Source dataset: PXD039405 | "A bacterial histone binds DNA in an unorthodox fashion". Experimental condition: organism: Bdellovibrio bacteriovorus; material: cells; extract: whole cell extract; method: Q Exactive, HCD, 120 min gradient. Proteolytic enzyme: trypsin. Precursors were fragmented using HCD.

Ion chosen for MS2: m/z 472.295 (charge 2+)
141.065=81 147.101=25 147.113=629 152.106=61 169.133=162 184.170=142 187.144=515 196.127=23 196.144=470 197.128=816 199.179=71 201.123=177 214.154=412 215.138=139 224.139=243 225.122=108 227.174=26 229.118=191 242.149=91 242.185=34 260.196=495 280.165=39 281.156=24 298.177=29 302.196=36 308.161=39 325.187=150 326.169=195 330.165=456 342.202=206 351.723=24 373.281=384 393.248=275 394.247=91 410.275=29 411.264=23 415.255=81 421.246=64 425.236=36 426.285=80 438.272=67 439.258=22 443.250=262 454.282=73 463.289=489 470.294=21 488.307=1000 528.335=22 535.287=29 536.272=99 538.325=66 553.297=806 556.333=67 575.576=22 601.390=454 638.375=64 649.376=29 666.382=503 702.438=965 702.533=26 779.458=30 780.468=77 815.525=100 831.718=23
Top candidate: QLTIDLLK
Reliability: 99%
Mods: none
Calculated monoisotopic mass: 942.5750 Da
Explained intensity: 81%
Cleavages seen: 7 of 7
Source protein: beta-lactamase (Bd3212, Q6MIE8)
Precursor neutral mass: 942.575 Da
Order taken from the database: none
Annotated peaks: 147.11 (y1) | 260.20 (y2) | 373.28 (y3) | 488.31 (y4) | 601.39 (y5) | 702.44 (y6) | 351.72 (y6^2+) | 815.53 (y7) | 242.15 (b2) | 242.19 (y2-H2O) | 470.29 (y4-H2O) | 224.14 (b2-H2O) | 225.12 (b2-NH3) | 325.19 (b3-H2O) | 326.17 (b3-NH3) | 438.27 (b4-H2O) | 439.26 (b4-NH3) | 553.30 (b5-H2O) | 666.38 (b6-H2O) | 779.46 (b7-H2O) | 214.15 (a2) | 463.29 (parent-H2O^2+) | 187.14 (int(LT-CO)) | 197.13 (int(LT-H2O)) | 199.18 (int(LL-CO)) | 201.12 (int(ID-CO)) | 215.14 (int(LT)) | 227.17 (int(LL)) | 229.12 (int(ID)) | 330.17 (int(TID)) | 342.20 (int(IDL)) | 443.25 (int(LTID))